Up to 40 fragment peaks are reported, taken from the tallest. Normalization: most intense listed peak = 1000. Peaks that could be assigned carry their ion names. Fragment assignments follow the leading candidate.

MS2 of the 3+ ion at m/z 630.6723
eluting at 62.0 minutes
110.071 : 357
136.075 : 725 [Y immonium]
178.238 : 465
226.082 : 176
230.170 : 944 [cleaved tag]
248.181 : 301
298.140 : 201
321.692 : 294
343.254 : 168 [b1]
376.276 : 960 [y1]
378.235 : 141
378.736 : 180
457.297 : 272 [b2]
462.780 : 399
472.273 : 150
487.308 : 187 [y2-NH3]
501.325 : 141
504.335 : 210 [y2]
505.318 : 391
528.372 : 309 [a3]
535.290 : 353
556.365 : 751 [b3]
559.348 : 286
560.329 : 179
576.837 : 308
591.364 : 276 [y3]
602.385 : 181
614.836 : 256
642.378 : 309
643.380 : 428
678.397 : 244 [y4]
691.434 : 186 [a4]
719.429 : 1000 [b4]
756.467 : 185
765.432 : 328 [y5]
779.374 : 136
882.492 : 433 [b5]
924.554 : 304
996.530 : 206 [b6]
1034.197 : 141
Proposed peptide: (tmt)-INVYYNESSSQK(tmt), very strong
Chemical formula: C78[13C]8H134N18[15N]2O27
Calculated mass: 1888.9936 Da
Precursor mass error: +0.8 ppm
Matched intensity: 53%
Bonds covered: 11 of 11
Taxon: Felis catus

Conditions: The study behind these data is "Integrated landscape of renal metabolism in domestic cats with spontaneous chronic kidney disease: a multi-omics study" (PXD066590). Sample: Felis catus. Conditions of this sample: material: kidney medulla. Peptides were generated by digestion with trypsin. Note that the instrument was Orbitrap Fusion Lumos.